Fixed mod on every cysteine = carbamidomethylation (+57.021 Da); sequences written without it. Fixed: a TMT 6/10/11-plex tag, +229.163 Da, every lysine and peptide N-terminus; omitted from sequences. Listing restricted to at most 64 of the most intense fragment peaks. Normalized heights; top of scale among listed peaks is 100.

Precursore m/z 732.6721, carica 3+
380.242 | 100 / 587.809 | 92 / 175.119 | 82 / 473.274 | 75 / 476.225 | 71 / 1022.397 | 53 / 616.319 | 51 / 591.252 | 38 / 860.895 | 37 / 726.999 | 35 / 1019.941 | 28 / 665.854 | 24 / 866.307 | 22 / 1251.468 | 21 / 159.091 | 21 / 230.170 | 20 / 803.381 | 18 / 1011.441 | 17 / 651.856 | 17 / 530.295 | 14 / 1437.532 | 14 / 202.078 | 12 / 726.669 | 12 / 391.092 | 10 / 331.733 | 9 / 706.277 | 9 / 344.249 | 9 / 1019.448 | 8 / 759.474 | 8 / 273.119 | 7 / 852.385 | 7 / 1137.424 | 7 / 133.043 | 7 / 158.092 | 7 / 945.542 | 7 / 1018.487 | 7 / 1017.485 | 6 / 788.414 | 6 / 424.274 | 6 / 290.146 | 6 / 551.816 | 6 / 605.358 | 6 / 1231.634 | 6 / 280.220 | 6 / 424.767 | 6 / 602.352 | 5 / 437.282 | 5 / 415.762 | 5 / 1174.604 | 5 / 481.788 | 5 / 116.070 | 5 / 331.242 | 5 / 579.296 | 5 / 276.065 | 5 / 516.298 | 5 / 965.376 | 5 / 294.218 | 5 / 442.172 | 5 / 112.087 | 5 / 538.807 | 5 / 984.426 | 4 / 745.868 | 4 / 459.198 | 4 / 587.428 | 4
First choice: KGDADNDGVCDDWDR (99%)
Modified residues: only the fixed ones; Calculated monoisotopic mass: 2194.9955 Da; Mass error: -0.5 ppm; Intensity explained: 84%; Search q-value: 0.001; Observed mass: 2194.994 Da
Labelled peaks: 175.12 (y1), 290.15 (y2), 476.23 (y3), 591.25 (y4), 706.28 (y5), 866.31 (y6), 965.38 (y7), 1022.40 (y8), 1137.42 (y9), 1251.47 (y10), 1437.53 (y12), 587.43 (b1), 294.22 (b1 2+), 759.47 (b3), 380.24 (b3 2+), 415.76 (b4 2+), 945.54 (b5), 473.27 (b5 2+), 530.30 (b6 2+), 1174.60 (b7), 587.81 (b7 2+), 1231.63 (b8), 616.32 (b8 2+), 665.85 (b9 2+), 745.87 (b10 2+), 803.38 (b11 2+), 860.90 (b12 2+), 1011.44 (b14 2+), 158.09 (y1-NH3), 273.12 (y2-NH3), 459.20 (y3-NH3), 579.30 (b7-NH3 2+), 852.39 (b12-NH3 2+), 726.67 (p-H2O 3+), 727.00 (p-NH3 3+), 276.07 (int CD), 391.09 (int CDD), 112.09 (immonium R-NH3), 133.04 (immonium C(cam)), 159.09 (immonium W), 230.17 (intact tag)

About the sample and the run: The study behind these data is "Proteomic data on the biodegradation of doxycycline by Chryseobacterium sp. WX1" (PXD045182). Sample: Chryseobacterium sp. P567. Recorded for this sample: strain: WX1; material: cells; time: 24 h; medium: doxycycline degradation medium. Digestion was done with trypsin. The instrument in this experiment was Orbitrap Exploris 480; ions were fragmented by HCD.